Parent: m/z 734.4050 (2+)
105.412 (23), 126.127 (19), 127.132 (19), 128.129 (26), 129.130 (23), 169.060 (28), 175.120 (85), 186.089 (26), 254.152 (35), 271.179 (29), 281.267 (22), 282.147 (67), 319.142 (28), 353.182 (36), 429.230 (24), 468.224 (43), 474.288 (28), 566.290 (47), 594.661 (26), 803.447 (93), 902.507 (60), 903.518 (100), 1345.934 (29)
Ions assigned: 169.060 [b2], 175.120 [y1], 186.089 [internal AN], 254.152 [a3], 271.179 [y2-17], 282.147 [b3], 353.182 [b4], 474.288 [y3], 566.290 [b6], 803.447 [y6], 902.507 [y7]
Assignment: Q(-nh3)GLANVVSLEWLR
Est. probability: 40%
Alternatives: QGLAN(-nh3)VVSLEWLR, probability 25%
These differ only in where the modification sits.

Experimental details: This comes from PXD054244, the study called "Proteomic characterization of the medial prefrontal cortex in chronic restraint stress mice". Species of origin: Mus musculus. Proteolytic enzyme: trypsin. Mass spectrometer: Orbitrap Fusion Lumos.